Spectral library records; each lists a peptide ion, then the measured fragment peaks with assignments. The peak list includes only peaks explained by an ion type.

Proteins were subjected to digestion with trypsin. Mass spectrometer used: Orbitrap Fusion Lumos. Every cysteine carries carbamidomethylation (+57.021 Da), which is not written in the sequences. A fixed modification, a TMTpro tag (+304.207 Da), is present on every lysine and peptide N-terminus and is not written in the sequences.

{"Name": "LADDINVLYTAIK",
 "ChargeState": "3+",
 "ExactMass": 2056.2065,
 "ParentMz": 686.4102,
 "mz": [136.076, 201.123, 228.134, 229.119, 418.298, 451.321, 489.337, 564.405, 604.360, 635.444, 719.389, 736.489, 832.474, 899.554, 946.515, 1012.635, 1045.584],
 "intensity": [11, 5, 8, 7, 12, 59, 9, 61, 11, 24, 100, 28, 43, 19, 75, 7, 23],
 "ion": ["immonium Y", "internal DI-CO", "internal IN", "internal DI", "b1", "y1", "b2", "y2", "b3", "y3", "b4", "y4", "b5", "y5", "b6", "y6", "b7"]}
Certainty: near certain, 99%